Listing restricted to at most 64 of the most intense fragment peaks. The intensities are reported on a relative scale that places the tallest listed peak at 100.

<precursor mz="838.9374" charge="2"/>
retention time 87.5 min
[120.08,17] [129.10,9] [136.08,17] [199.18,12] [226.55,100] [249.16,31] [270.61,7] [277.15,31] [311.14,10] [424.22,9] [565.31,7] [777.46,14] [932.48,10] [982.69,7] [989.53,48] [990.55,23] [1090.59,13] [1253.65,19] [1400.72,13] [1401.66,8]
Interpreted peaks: 565.31 y4+ | 777.46 y6+ | 989.53 y8+ | 1090.59 y9+ | 1253.65 y10+ | 1400.72 y11+ | 277.15 b2+ | 424.22 b3+ | 249.16 a2+ | 311.14 int YF | 120.08 immonium F | 136.08 immonium Y
Likeliest peptide: IYFYTPDIVVYQR
Match confidence: 99%
Alternative assignments: none found
Mods: none
Elemental formula: C82H117N17O21
Calculated monoisotopic mass: 1675.8610 Da
Bond coverage: 6 of 12
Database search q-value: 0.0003
Protein's organism: Fervidobacterium changbaicum

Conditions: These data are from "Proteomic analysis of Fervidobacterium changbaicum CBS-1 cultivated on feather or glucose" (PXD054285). Biological source: Fervidobacterium changbaicum. Conditions of this sample: strain: CBS-1; genome: CP026721. Cleaved with trypsin. Measured on Orbitrap Exploris 480.